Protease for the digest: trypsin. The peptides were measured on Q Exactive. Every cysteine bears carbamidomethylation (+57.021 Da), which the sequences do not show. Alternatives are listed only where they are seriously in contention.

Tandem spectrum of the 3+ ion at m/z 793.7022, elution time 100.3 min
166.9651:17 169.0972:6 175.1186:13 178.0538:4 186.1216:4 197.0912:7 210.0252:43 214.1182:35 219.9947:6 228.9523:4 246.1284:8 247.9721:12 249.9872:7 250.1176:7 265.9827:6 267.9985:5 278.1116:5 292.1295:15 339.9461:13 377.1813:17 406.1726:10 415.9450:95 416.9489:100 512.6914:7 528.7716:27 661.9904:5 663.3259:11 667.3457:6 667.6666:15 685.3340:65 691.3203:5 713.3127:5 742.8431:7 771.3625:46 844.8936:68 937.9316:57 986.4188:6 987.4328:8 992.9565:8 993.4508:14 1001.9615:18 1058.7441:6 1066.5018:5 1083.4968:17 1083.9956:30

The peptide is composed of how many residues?
Peptide length = 19 residues.

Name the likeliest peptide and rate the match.
VNYQWFGDTPDERCSHLVR - 0.99

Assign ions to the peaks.
175.1186 y(1), 186.1216 a(2), 197.0912 b(2)-NH3, 214.1182 b(2), 250.1176 int. NY-CO, 278.1116 int. NY, 292.1295 int. YQ, 377.1813 b(3), 406.1726 int. NYQ, 528.7716 y(8)++, 663.3259 a(5), 685.3340 y(11)++, 691.3203 b(5), 742.8431 y(12)++, 771.3625 y(13)++, 844.8936 y(14)++, 937.9316 y(15)++, 992.9565 y(16)-H2O++, 993.4508 y(16)-NH3++, 1001.9615 y(16)++, 1083.4968 y(17)++, 1083.9956 y(17)++ isotope